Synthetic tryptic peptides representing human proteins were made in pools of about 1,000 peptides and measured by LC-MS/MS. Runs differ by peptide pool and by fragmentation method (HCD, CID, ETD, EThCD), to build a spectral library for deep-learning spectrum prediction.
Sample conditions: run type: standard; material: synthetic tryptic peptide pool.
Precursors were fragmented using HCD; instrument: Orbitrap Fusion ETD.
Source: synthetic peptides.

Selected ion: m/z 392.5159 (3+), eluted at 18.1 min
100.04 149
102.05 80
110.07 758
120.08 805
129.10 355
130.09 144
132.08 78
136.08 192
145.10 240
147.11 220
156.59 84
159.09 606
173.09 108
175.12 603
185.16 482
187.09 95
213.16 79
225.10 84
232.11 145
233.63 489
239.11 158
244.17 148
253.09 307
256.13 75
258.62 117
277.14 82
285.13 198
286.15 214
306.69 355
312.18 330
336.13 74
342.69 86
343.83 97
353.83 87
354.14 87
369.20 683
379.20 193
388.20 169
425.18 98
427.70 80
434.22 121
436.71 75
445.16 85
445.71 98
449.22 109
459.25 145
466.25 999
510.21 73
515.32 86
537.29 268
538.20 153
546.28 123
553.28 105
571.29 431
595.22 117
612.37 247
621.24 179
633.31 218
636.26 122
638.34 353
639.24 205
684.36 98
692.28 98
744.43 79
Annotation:
175.12 y1
312.18 y2
156.59 y2 2+
369.20 y3
466.25 y4
233.63 y4 2+
537.29 y5
638.34 y6
388.20 y7 2+
445.71 y8 2+
100.04 b1
538.20 b4
449.22 y4-NH3
379.20 y7-H2O 2+
436.71 y8-H2O 2+
621.24 b5-H2O
692.28 b6-H2O
510.21 a4
145.10 internal-TA-CO
173.09 internal-TA
225.10 internal-DH-CO
239.11 internal-HT
253.09 internal-DH
336.13 internal-DHT-H2O
354.14 internal-DHT
425.18 internal-DHTA
110.07 H immonium
159.09 W immonium
Leading candidate: [Acetyl]-GWDHTAPGHR
Match probability: 90%
Alternative assignments: -
Formula: C51H70N18O15
Theoretical neutral mass: 1174.5268 Da
Error: -0.8 ppm
Intensity explained: 54%
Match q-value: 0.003
Neutral mass: 1174.526 Da
Residues the ladder does not order: none